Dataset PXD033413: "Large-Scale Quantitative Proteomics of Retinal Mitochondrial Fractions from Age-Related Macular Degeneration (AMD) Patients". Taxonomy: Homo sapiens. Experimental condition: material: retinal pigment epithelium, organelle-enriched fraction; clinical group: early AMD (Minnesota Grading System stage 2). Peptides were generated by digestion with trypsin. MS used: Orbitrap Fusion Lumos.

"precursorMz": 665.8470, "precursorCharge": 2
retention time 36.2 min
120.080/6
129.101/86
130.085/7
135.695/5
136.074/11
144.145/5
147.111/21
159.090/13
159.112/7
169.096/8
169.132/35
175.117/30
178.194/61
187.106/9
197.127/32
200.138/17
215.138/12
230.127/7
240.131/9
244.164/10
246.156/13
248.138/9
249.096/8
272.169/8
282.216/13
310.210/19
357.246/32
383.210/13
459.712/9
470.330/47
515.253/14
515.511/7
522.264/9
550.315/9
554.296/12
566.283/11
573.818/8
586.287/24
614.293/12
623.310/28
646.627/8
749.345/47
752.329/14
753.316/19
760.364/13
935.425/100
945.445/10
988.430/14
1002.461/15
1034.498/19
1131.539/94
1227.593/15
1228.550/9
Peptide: AKPVWYAGRDPA, confident, 99%
Molecular formula: C62H91N17O16 | Calculated monoisotopic mass: 1329.6830 Da | Neutral mass: 1329.679 Da | Order not fixed by the main ion series: A1-K2, G8-D10, P11-A12
Marked peaks: immonium Y (136.074) | immonium W (159.090) | y2-H2O+ (169.096) | y2+ (187.106) | b2+ (200.138) | y8-NH3++ (459.712) | y5+ (515.253) | y10++ (566.283) | y6+ (586.287) | y7+ (749.345) | y8+ (935.425) | y9+ (1034.498) | y10+ (1131.539)